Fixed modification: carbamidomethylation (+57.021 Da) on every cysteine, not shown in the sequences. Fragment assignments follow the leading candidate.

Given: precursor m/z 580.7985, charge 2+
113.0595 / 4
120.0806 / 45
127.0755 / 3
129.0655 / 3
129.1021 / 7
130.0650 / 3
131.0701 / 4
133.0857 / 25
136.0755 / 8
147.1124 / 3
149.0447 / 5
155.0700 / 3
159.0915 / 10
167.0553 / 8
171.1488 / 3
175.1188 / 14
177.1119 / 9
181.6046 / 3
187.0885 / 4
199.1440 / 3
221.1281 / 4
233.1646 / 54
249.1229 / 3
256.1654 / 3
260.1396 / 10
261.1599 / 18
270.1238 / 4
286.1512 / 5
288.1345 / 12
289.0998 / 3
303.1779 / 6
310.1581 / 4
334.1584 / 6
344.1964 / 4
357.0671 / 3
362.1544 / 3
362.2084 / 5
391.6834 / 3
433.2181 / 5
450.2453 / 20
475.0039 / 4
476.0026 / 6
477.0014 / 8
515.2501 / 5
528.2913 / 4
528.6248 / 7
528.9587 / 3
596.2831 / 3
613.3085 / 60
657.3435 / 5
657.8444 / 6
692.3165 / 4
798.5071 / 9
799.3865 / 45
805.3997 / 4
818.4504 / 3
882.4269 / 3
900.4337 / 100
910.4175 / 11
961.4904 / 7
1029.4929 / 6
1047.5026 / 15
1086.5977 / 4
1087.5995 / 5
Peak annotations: 175.1188: y1 | 303.1779: y2 | 450.2453: y3 | 613.3085: y4 | 799.3865: y5 | 900.4337: y6 | 1047.5026: y7 | 261.1599: b2 | 362.2084: b3 | 286.1512: y2-NH3 | 433.2181: y3-NH3 | 596.2831: y4-NH3 | 391.6834: y5-NH3++ | 882.4269: y6-H2O | 1029.4929: y7-H2O | 515.2501: y7-H2O++ | 344.1964: b3-H2O | 233.1646: a2 | 221.1281: internal-FT-CO | 249.1229: internal-FT | 260.1396: internal-TW-CO | 270.1238: internal-TW-H2O | 288.1345: internal-TW | 120.0806: F immonium | 136.0755: Y immonium | 159.0915: W immonium
Sequence: LFTWYFQR - 0.99
Formula: C59H77N13O12
Theoretical neutral mass: 1159.5815 Da
Precursor error: +0.8 ppm
Cleavages seen: 7 of 7
Observed mass: 1159.582 Da
Stretches of unproven order: none

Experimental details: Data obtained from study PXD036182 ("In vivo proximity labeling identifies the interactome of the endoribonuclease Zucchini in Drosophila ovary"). Sampled organism(s): Drosophila melanogaster. TurboID proximity labeling in Drosophila ovaries was used to map the proximal proteome of the piRNA biogenesis endoribonuclease Zucchini (Zuc). Biotinylated peptides from ovaries expressing Zuc-TurboID were compared with a control TurboID construct, here a nuclear export signal (NES) TurboID. The sample: material: ovary; extract: streptavidin-enriched biotinylated peptides. Peptides were generated by digestion with trypsin. Spectra from Orbitrap Eclipse, fragmentation method HCD.